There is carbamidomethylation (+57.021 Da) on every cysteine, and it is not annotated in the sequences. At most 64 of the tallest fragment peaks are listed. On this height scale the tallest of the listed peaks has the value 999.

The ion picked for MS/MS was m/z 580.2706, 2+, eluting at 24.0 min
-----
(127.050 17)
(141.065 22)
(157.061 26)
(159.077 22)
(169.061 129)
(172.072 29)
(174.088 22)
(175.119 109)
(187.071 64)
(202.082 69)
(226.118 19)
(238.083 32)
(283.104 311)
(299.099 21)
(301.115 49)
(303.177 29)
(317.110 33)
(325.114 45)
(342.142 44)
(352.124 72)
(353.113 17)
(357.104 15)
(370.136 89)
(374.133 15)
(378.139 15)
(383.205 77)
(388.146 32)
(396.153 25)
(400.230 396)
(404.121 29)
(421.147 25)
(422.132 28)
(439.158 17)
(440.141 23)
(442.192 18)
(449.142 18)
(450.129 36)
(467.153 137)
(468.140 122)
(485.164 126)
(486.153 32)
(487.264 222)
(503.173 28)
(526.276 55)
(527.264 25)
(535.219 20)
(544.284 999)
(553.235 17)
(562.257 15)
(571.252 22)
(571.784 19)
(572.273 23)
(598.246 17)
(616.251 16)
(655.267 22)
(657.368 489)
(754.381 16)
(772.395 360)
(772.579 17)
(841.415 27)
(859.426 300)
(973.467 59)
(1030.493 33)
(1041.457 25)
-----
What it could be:
1. EGNSDLGSPQR (0.99)
Molecular formula: C45H74N16O20; Precursor error: +0.1 ppm; Intensity explained: 81%; Bond coverage: 10 of 10; Protein match: Uncharacterized protein (RvY_08067-1, A0A1D1V4G8); Protein positions: 197-207; Neutral mass: 1158.527 Da
Explained peaks:
175.119: y1
303.177: y2
400.230: y3
487.264: y4
544.284: y5
657.368: y6
772.395: y7
859.426: y8
973.467: y9
1030.493: y10
187.071: b2
301.115: b3
388.146: b4
503.173: b5
383.205: y3-NH3
526.276: y5-H2O
754.381: y7-H2O
841.415: y8-H2O
169.061: b2-H2O
283.104: b3-H2O
370.136: b4-H2O
485.164: b5-H2O
598.246: b6-H2O
655.267: b7-H2O
159.077: a2
172.072: int GN
174.088: int NS-CO
202.082: int NS
226.118: int PQ
299.099: int NSD-H2O
317.110: int NSD
374.133: int GNSD

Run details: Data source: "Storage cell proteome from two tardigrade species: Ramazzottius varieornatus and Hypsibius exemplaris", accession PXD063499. Organisms in this study: Ramazzottius varieornatus and Hypsibius exemplaris. Experimental condition: material: storage cells; treatment: starved 48 h. Digestion was done with trypsin. The instrument in this experiment was Orbitrap Exploris 480; ions were fragmented by HCD.